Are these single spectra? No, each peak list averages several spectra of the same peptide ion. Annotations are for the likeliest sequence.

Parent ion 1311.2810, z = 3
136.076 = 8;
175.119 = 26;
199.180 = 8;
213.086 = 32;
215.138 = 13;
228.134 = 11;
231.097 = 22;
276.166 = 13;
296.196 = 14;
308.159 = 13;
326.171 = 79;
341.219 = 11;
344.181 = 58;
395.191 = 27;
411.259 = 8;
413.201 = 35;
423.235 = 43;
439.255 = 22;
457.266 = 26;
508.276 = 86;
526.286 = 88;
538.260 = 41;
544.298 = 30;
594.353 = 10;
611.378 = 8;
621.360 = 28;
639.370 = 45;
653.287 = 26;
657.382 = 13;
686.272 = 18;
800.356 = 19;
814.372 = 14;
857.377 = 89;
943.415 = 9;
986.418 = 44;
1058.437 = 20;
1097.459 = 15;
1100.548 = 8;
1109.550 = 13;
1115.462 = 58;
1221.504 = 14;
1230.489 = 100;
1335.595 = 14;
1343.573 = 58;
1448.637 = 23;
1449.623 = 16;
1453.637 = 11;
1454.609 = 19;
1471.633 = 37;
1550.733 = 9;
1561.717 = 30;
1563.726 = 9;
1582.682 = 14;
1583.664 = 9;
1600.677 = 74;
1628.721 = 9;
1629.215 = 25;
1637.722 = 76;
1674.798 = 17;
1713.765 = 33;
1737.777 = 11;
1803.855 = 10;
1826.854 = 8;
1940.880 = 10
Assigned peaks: 136.076 [immonium Y], 175.119 [y1], 213.086 [b2-H2O], 215.138 [internal-TI], 231.097 [b2], 276.166 [y2], 326.171 [b3-H2O], 344.181 [b3], 411.259 [internal-LSLP], 423.235 [y3], 439.255 [b4-H2O], 457.266 [b4], 526.286 [b5-H2O], 538.260 [y4], 544.298 [b5], 639.370 [b6-H2O], 653.287 [y5], 657.382 [b6], 686.272 [internal-PGSEWE], 800.356 [y6], 857.377 [y7], 986.418 [y8], 1097.459 [y9-H2O], 1115.462 [y9], 1230.489 [y10], 1343.573 [y11], 1454.609 [y12-NH3], 1471.633 [y12], 1600.677 [y13], 1629.215 [y27-H2O++], 1713.765 [y14], 1826.854 [y15]
Potential peptides:
#1 ETILSLPGSEWEKEDYLN[Deamidated]LIEQLDEEGFDDFTR (confidence 99%)
Chemical formula: C175H259N39O64 | Calculated mass: 3930.8211 Da | Share of listed intensity explained: 67% | Backbone bonds with an ion: 20 of 32

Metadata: Species of origin: Escherichia coli. MS/MS fragmentation: HCD.